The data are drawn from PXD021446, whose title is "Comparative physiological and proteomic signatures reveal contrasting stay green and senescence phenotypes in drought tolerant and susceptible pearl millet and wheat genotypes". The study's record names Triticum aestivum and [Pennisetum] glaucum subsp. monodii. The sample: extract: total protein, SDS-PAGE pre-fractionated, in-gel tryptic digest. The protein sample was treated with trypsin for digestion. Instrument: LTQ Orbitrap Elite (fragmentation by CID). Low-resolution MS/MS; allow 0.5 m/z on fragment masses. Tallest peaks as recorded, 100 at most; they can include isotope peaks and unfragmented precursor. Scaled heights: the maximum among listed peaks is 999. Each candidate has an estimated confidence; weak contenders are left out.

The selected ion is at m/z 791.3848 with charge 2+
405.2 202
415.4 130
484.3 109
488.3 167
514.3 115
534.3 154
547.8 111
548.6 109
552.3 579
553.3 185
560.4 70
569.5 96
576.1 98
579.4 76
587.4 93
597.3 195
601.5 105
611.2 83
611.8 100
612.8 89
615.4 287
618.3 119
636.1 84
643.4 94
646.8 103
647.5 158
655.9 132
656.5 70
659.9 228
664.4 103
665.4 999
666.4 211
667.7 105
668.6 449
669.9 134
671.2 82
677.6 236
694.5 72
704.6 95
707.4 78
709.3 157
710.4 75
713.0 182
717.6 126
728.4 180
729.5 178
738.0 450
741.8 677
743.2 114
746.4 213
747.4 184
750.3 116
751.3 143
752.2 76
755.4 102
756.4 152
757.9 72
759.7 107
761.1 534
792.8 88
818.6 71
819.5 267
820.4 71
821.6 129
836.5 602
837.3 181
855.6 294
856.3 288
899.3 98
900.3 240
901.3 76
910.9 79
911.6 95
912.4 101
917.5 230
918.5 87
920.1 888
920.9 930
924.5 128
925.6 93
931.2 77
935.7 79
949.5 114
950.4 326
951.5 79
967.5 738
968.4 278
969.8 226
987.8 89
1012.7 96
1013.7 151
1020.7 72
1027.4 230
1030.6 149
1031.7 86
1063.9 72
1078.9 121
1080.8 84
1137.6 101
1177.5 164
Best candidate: DLTDGLMK(carb)IM(ox)TER
Confidence: 90%
Runners-up: none
PTMs: carbamylation on K8 and oxidation on M10
Chemical formula: C64H112N18O24S2
Calculated mass: 1580.7538 Da
Precursor mass error: +0.8 ppm
Explained intensity: 35%
Bond coverage: 6 of 12
Order taken from the database: D1-D4, G5-L6, T11-R13
Peak labels:
* 405.2 = y3
* 484.3 = b5-18
* 534.3 = y4-18
* 552.3 = y4
* 553.3 = y4 M+1
* 560.4 = y9-18^2+
* 569.5 = y9^2+
* 597.3 = b6-18
* 615.4 = b6
* 665.4 = y5
* 666.4 = y5 M+1
* 728.4 = b7-18
* 746.4 = b7
* 818.6 = y6-18
* 819.5 = y6-17
* 820.4 = y6-17 M+1
* 836.5 = y6
* 837.3 = y6 M+1
* 917.5 = b8
* 918.5 = b8 M+1
* 949.5 = y7-18
* 967.5 = y7
* 968.4 = y7 M+1
* 1030.6 = b9
* 1031.7 = b9 M+1
* 1137.6 = y9
* 1177.5 = b10